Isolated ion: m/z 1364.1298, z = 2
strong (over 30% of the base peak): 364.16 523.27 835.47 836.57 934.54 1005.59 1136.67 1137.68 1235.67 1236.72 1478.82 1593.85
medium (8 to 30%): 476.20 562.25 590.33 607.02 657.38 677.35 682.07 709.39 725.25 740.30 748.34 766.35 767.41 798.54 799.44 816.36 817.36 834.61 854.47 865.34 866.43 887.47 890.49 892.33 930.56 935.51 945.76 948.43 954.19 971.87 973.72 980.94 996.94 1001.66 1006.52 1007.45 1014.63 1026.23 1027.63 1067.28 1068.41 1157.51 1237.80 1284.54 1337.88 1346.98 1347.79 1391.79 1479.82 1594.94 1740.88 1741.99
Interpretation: TFDFSEPYFDSGVVMAVSASNDTIK [very high, 99%]
Molecular formula: C122H179N27O42S | Calculated monoisotopic mass: 2726.2422 Da | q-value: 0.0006 | Measured neutral mass: 2726.245 Da | Order not fixed by the main ion series: T1-D3, F4-Y8, G12-V13, D22-K25
Ions assigned: 364.16 [b3], 476.20 [y4], 590.33 [y5], 677.35 [y6], 709.39 [b6-H2O], 748.34 [y7], 835.47 [y8], 836.57 [y8 13C], 934.54 [y9], 935.51 [y9 13C], 1005.59 [y10], 1006.52 [y10 13C], 1136.67 [y11], 1137.68 [y11 13C], 1235.67 [y12], 1236.72 [y12 13C], 1391.79 [y14], 1478.82 [y15], 1479.82 [y15 13C], 1593.85 [y16], 1594.94 [y16 13C], 1740.88 [y17], 1741.99 [y17 13C]

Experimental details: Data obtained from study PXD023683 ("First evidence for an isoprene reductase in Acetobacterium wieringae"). Conditions of this sample: organism: enrichment culture (Acetobacterium wieringae and Comamonas sp.); material: cells; medium: H2/bicarbonate minimal medium; treatment: no isoprene; time: 10 days. The digesting enzyme was trypsin. Fragmentation: HCD; instrument: Orbitrap Fusion Lumos. Fragment tolerance: 0.5 m/z.